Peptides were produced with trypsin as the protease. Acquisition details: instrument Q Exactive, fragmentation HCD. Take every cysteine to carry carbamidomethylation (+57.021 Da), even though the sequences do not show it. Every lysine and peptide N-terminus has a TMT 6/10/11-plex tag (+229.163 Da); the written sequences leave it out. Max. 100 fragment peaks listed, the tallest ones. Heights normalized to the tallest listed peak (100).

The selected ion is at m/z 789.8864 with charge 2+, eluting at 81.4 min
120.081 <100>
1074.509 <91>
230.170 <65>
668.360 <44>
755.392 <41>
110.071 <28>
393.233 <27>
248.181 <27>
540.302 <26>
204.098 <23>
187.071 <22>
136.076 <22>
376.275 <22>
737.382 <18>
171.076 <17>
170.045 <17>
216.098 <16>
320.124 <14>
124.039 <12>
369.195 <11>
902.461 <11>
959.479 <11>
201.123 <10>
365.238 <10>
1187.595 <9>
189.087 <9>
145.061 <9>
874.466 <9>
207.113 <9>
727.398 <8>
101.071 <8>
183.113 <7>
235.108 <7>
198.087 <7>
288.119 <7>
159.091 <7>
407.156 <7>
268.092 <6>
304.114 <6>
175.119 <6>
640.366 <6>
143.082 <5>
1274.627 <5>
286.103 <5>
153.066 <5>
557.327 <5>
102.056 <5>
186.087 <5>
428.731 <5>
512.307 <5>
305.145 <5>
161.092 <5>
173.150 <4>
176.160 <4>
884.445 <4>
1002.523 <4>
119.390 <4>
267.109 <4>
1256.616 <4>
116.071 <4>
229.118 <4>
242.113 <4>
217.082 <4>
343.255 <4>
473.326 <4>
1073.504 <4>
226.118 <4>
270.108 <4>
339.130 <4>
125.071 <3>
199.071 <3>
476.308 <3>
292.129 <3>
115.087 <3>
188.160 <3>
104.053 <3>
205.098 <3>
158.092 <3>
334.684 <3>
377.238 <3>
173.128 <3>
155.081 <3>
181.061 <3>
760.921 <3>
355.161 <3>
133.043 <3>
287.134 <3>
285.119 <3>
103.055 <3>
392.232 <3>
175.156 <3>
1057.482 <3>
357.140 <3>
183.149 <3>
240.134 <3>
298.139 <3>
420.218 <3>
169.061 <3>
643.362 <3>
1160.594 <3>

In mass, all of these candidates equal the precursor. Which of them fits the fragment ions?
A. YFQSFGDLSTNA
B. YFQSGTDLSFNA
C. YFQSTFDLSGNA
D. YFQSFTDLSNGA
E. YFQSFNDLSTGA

Answer A: YFQSFGDLSTNA. A count of matched b and y ions gives 11 for A, 5 for B, 5 for C, 5 for D and 5 for E.

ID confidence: 99%
Matched peaks:
| m/z | ion |
|---|---|
| 204.10 | y2+ |
| 305.15 | y3+ |
| 393.23 | b1+ |
| 540.30 | b2+ |
| 668.36 | b3+ |
| 755.39 | b4+ |
| 902.46 | b5+ |
| 959.48 | b6+ |
| 1074.51 | b7+ |
| 1187.60 | b8+ |
| 1274.63 | b9+ |
| 186.09 | y2-H2O+ |
| 187.07 | y2-NH3+ |
| 287.13 | y3-H2O+ |
| 288.12 | y3-NH3+ |
| 737.38 | b4-H2O+ |
| 884.45 | b5-H2O+ |
| 1057.48 | b7-NH3+ |
| 1256.62 | b9-H2O+ |
| 365.24 | a1+ |
| 512.31 | a2+ |
| 640.37 | a3+ |
| 727.40 | a4+ |
| 874.47 | a5+ |
| 161.09 | ST-CO internal |
| 171.08 | ST-H2O internal |
| 173.13 | LS-CO internal |
| 183.11 | LS-H2O internal |
| 189.09 | ST internal |
| 198.09 | QS-H2O internal |
| 201.12 | LS internal |
| 205.10 | FG internal |
| 207.11 | SF-CO internal |
| 216.10 | QS internal |
| 229.12 | DL internal |
| 235.11 | SF internal |
| 292.13 | SFG internal |
| 320.12 | FGD internal |
| 407.16 | SFGD internal |
| 101.07 | immonium Q |
| 120.08 | immonium F |
| 136.08 | immonium Y |
| 230.17 | whole tag |